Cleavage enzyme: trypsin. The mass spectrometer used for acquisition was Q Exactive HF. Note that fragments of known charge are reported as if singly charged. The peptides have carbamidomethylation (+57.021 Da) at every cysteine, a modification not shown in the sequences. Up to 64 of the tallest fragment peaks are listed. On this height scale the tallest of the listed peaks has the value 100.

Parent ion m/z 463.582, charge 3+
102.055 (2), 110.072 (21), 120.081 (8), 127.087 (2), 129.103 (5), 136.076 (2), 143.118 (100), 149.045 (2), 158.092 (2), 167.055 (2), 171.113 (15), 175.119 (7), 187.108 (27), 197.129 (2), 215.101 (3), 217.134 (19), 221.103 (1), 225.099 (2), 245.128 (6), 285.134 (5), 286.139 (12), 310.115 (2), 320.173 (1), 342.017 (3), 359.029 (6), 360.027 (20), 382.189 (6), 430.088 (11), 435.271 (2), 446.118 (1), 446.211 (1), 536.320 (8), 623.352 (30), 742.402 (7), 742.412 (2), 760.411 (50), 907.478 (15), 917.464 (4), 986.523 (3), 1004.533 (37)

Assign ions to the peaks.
{"y1+ +R": 175.119, "y3+ +FL": 435.271, "y4+ +T": 536.320, "y5+ +S": 623.352, "y6+ +H": 760.411, "y7+ +F": 907.478, "y8+ +P": 1004.533, "b2+ +GI": 171.113, "b3+ +D": 286.139, "y1-NH3+": 158.092, "y6-H2O+": 742.402, "y8-H2O+": 986.523, "a2+": 143.118, "int DV-CO": 187.108, "int VP": 197.129, "int DV": 215.101, "int PF-CO": 217.134, "int HS": 225.099, "int PF": 245.128, "int FH": 285.134, "int PFH": 382.189, "imm H": 110.072, "imm F": 120.081}

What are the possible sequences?
GIDVPFHSTFLR (0.99)

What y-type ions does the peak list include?
y1, y3, y4, y5, y6, y7 and y8.